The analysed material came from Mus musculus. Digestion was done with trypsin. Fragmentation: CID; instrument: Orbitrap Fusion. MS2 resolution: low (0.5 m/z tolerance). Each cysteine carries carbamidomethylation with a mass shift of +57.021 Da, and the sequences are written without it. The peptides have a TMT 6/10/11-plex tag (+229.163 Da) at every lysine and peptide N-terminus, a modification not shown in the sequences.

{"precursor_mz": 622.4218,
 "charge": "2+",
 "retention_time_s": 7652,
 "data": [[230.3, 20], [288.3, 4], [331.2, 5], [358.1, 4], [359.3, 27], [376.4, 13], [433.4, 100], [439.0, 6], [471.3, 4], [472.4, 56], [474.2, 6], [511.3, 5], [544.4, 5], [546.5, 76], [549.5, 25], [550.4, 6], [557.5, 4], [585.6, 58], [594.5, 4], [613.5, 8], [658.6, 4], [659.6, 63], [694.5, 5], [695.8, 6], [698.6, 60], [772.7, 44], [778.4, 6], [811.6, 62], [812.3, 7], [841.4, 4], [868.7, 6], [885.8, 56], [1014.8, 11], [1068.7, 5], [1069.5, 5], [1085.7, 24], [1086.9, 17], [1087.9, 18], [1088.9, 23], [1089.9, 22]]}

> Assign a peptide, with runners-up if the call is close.
1. ELILLGK, probability 0.99

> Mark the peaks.
376.4 = y1, 433.4 = y2, 546.5 = y3, 659.6 = y4, 772.7 = y5, 885.8 = y6, 359.3 = b1, 472.4 = b2, 585.6 = b3, 698.6 = b4, 811.6 = b5, 331.2 = a1, 557.5 = a3, 613.5 = p-H2O++

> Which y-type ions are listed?
y1, y2, y3, y4, y5 and y6.

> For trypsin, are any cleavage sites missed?
No missed cleavages.

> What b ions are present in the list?
b1, b2, b3, b4 and b5.